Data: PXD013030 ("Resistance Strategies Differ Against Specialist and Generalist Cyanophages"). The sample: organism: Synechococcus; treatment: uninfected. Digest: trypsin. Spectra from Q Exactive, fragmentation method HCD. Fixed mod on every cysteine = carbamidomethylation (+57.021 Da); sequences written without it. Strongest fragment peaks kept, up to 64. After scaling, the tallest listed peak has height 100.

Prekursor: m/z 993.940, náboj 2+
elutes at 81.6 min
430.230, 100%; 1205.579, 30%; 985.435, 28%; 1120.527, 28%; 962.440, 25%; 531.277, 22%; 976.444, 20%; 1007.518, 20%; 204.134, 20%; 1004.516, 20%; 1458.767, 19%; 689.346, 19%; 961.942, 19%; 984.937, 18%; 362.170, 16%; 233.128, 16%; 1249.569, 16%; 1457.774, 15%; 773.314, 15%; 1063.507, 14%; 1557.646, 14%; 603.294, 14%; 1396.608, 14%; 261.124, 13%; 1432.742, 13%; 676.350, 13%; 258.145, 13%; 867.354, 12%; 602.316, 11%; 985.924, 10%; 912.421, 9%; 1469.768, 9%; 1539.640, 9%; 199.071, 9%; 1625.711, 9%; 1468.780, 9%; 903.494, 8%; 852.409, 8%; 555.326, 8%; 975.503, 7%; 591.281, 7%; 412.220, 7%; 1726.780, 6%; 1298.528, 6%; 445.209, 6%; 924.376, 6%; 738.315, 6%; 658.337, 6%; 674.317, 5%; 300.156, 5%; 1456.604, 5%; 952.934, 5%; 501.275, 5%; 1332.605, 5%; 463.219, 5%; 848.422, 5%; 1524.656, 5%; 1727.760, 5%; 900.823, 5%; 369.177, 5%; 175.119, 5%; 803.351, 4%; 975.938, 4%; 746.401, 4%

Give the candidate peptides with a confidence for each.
{"PYTTQM[Oxidation]EGPNYSATPEGK": "99%"}

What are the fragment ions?
m/z 430.230: y4
m/z 985.435: prec-NH3^2
m/z 1120.527: y11
m/z 962.440: prec-CH4SO^2 13C
m/z 531.277: y5
m/z 204.134: y2
m/z 689.346: y7
m/z 961.942: prec-CH4SO^2
m/z 984.937: prec-H2O^2
m/z 362.170: b3
m/z 233.128: a2
m/z 1249.569: y12
m/z 1063.507: y10
m/z 1557.646: b14
m/z 1396.608: y13
m/z 261.124: b2
m/z 867.354: b7
m/z 602.316: y6
m/z 1539.640: b14-H2O
m/z 1625.711: y15
m/z 852.409: y8
m/z 591.281: b5
m/z 412.220: y4-H2O
m/z 1298.528: b11
m/z 445.209: b4-H2O
m/z 924.376: b8
m/z 738.315: b6
m/z 674.317: b6-CH4SO
m/z 1456.604: b13
m/z 1332.605: y13-CH4SO
m/z 463.219: b4
m/z 1524.656: y14

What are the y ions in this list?
y2, y4, y5, y6, y7, y8, y10, y11, y12, y13, y14 and y15.

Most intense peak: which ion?
You are looking at y4 at m/z 430.230, which corresponds to the last 4 residues (PEGK), charge 1+.

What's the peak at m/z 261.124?
The peak at m/z 261.124 is b2: the first 2 residues (PY), charge 1+.